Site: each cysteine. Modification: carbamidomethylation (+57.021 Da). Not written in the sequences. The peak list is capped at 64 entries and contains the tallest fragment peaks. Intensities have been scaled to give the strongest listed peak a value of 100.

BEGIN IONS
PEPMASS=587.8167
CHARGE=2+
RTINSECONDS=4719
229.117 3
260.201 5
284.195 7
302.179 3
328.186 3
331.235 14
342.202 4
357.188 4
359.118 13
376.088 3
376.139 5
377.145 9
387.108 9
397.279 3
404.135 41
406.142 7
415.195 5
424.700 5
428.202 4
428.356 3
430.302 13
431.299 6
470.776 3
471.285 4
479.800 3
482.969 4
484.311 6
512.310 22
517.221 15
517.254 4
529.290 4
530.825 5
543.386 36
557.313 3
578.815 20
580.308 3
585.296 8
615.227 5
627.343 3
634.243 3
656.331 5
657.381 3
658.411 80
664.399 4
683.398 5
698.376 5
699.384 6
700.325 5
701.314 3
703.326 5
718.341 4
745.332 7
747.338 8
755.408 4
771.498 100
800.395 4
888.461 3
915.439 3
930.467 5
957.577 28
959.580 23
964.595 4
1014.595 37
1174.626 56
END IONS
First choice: CGWLDLVALK
Match confidence: near certain
PTMs: only the fixed ones
Elemental formula: C54H87N13O14S
Precursor mass error: -2.4 ppm
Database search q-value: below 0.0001
Taxon: Flavobacterium johnsoniae
Precursor neutral mass: 1173.619 Da
Peak annotations: 260.20 y2, 331.24 y3, 430.30 y4, 543.39 y5, 658.41 y6, 771.50 y7, 957.58 y8, 1014.60 y9, 404.14 b3, 517.22 b4, 745.33 b6, 915.44 b8, 470.78 y8-NH3^2, 376.14 a3, 578.82 p-H2O^2, 1174.63 p, 229.12 LD internal, 284.20 LVA internal, 328.19 DLV internal, 342.20 LDL internal, 397.28 LVAL internal, 415.20 WLD internal

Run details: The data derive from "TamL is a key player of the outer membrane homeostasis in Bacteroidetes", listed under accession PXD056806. Origin (species): Flavobacterium johnsoniae. The sample: medium: CYE medium. The enzyme used for digestion was trypsin. The measurements were made on timsTOF Pro.